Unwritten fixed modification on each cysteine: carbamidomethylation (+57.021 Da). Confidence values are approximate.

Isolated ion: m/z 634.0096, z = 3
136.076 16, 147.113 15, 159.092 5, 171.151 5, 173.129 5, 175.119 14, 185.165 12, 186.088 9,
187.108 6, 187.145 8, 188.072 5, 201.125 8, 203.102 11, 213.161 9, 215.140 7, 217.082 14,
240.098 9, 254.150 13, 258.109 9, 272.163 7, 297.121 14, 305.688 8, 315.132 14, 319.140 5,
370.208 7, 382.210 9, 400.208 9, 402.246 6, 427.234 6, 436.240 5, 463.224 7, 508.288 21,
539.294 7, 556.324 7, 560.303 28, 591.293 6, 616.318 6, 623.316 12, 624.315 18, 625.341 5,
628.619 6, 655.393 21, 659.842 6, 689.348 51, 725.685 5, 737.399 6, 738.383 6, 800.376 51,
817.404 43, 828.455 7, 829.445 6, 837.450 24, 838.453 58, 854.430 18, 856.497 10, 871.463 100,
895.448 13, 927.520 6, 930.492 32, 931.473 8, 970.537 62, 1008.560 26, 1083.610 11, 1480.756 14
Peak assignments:
147.113 y1
173.129 int(VT-28)
185.165 int(VL-28)
186.088 int(GQ)
201.125 int(VT)
213.161 int(VL)
217.082 int(TD)
240.098 int(QE-18)
258.109 int(QE)
297.121 int(QEG-18)
315.132 int(QEG)
370.208 b6-17(2+)
400.208 y7-18(2+)
427.234 b7-18(2+)
436.240 b7(2+)
539.294 b4-17
556.324 b4
560.303 y5
623.316 y11(2+)
655.393 b5
689.348 y6
800.376 y7-17
817.404 y7
854.430 b7-17
871.463 b7
930.492 y8
970.537 b8
1083.610 b9
Likeliest peptide: RIDK[Carbamyl]VTDVLQEGQEVK
Chance of being right: 0.90
PTMs: carbamylation on K4
Explained intensity: 60%
Bond coverage: 8 of 15
Protein match: Polyribonucleotide nucleotidyltransferase (pnp, Q9HV59)
Residues: 659-674
Observed mass: 1899.007 Da

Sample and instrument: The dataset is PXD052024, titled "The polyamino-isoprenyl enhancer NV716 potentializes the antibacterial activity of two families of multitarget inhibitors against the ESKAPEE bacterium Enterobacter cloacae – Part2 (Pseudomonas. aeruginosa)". The analysed material came from Pseudomonas aeruginosa BWHPSA046. For digestion, trypsin was used. The instrument was Q Exactive Plus. Where isotope peaks gave a fragment's charge, it was converted to its singly charged m/z.